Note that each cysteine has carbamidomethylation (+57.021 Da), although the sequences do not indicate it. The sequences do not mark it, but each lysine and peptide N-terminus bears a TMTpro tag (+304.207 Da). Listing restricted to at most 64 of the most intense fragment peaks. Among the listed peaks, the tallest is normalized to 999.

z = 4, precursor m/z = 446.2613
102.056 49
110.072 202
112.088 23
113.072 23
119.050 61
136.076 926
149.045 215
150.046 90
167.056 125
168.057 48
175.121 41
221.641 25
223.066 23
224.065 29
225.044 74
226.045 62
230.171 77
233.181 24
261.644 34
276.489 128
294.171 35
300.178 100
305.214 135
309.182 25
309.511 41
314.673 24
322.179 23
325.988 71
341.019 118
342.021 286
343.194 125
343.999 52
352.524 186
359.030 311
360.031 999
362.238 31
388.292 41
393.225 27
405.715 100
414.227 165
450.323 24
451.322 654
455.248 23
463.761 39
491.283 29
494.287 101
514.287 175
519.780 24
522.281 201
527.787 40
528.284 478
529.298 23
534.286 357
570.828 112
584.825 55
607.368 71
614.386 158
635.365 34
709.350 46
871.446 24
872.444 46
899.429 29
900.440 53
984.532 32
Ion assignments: [(102.06, "immonium E"), (110.07, "immonium H"), (112.09, "immonium R-NH3"), (136.08, "immonium Y"), (276.49, "b(5)(3+)"), (294.17, "HR internal"), (305.21, "intact tag"), (309.51, "b(6)(3+)"), (352.52, "b(7)(3+)"), (362.24, "b(1)"), (405.72, "b(5)-NH3(2+)"), (414.23, "b(5)(2+)"), (451.32, "y(1)"), (455.25, "b(6)-NH3(2+)"), (463.76, "b(6)(2+)"), (522.28, "HRVE internal"), (528.28, "b(7)(2+)"), (534.29, "b(3)"), (584.83, "b(8)(2+)"), (614.39, "y(2)")]
Interpretation: GGDHRVELYK
Probability correct: 0.99
Explained intensity: 50%
Source protein: Lysophosphatidylserine lipase ABHD12 (Abhd12, Q99LR1)
Species: Mus musculus
Precursor neutral mass: 1781.016 Da

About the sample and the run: The biological source of the sample is Mus musculus. Recorded for this sample: material: medial prefrontal cortex. Enzyme: trypsin. Instrument of acquisition: Orbitrap Fusion Lumos.